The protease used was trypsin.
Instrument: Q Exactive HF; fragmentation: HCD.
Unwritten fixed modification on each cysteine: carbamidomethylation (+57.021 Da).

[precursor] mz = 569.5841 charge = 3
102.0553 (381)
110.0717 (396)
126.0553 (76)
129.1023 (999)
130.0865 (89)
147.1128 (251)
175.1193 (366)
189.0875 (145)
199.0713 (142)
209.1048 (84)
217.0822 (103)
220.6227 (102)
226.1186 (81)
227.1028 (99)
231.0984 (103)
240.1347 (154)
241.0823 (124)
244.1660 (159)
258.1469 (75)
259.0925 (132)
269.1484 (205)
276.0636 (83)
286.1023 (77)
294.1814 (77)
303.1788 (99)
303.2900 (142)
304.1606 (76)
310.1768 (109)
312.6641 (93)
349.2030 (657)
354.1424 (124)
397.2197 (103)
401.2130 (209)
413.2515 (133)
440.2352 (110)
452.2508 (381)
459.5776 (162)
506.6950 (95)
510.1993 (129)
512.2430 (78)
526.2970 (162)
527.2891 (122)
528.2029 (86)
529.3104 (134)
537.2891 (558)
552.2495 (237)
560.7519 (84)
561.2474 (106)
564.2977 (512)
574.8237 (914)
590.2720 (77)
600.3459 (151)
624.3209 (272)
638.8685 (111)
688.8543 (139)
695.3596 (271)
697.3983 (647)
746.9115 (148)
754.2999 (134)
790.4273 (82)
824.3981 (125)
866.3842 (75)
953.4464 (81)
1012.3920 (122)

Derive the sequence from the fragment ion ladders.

Precursor (3+) at m/z 569.5841: neutral mass 1705.730 Da.

Reading the y ions from the C-terminus, with water plus a proton (19.018) as the start:
y1 175.1193: +156.1015 = R
y2 303.1788: +128.0595 = Q
y3 440.2352: +137.0564 = H
y4 537.2891: +97.0539 = P
y5 624.3209: +87.0318 = S
y6 695.3596: +71.0387 = A
y7 824.3981: +129.0385 = E
y8 953.4464: +129.0483 = E
Taking the last y ion from MH+ leaves 753.29 = a gap, left open

b ions in order from the N-terminus, measured from a proton (1.007):
b2 217.0822: +216.0749 = a gap that fits D + T, or E + S (order open)
b3 354.1424: +137.0602 = H
b5 528.2029: +174.0605 = maybe S + S
b7 754.2999: +226.0970 = a gap that fits E + P (order open)
b9 1012.3920: +258.0921 = maybe E + E

Together the steps give <216.0749>H<174.0605><226.0970>EEASPHQR, with each open stretch written as its mass.

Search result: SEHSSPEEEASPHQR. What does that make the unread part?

SE accounts for the 216.0749 gap (calc. 216.075).
SS accounts for the 174.0605 gap (calc. 174.064).
PE accounts for the 226.0970 gap (calc. 226.095).
Total: 1705.729 Da calculated, 1705.730 Da from the precursor.

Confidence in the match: almost certain
Interpreted peaks:
- 175.1193: y1
- 303.1788: y2
- 440.2352: y3
- 220.6227: y3^2+
- 537.2891: y4
- 269.1484: y4^2+
- 624.3209: y5
- 312.6641: y5^2+
- 695.3596: y6
- 824.3981: y7
- 953.4464: y8
- 590.2720: y10^2+
- 217.0822: b2
- 354.1424: b3
- 528.2029: b5
- 754.2999: b7
- 1012.3920: b9
- 506.6950: b9^2+
- 199.0713: b2-18
- 510.1993: b5-18
- 189.0875: a2
- 102.0553: Imm-E
- 110.0717: Imm-H